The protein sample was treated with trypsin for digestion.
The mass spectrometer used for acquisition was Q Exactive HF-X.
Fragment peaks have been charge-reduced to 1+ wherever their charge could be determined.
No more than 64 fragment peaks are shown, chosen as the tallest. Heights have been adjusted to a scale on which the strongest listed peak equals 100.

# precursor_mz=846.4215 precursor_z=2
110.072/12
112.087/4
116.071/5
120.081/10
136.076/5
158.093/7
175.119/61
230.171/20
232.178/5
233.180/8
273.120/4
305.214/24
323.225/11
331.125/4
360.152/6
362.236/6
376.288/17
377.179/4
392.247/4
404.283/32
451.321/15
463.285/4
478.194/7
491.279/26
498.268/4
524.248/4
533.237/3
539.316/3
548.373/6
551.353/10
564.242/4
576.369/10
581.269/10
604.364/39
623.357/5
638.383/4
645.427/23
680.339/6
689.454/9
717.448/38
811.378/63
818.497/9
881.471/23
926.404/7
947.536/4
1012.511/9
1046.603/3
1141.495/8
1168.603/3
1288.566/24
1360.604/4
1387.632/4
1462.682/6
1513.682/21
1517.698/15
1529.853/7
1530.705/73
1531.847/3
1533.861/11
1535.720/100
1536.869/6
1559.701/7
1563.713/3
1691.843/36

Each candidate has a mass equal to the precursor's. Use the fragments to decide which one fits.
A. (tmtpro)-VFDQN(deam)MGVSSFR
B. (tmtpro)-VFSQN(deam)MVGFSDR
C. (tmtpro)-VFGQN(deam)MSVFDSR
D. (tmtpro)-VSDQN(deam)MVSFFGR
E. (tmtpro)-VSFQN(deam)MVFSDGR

Choose B, (tmtpro)-VFSQN(deam)MVGFSDR.

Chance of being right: 0.99
Fragment assignments: 112.087 = imm(R-NH3), 120.081 = imm(F), 158.093 = y_1-NH3, 175.119 = y_1, 273.120 = y_2-NH3, 305.214 = intact tag, 331.125 = int SQN(deam), 360.152 = y_3-NH3, 376.288 = a_1, 377.179 = y_3, 404.283 = b_1, 478.194 = int FSQN(deam), 524.248 = y_4, 551.353 = b_2, 564.242 = y_5-NH3, 581.269 = y_5, 638.383 = b_3, 680.339 = y_6, 811.378 = y_7, 881.471 = b_5, 926.404 = y_8, 1012.511 = b_6, 1141.495 = y_10, 1168.603 = b_8, 1288.566 = y_11, 1691.843 = prec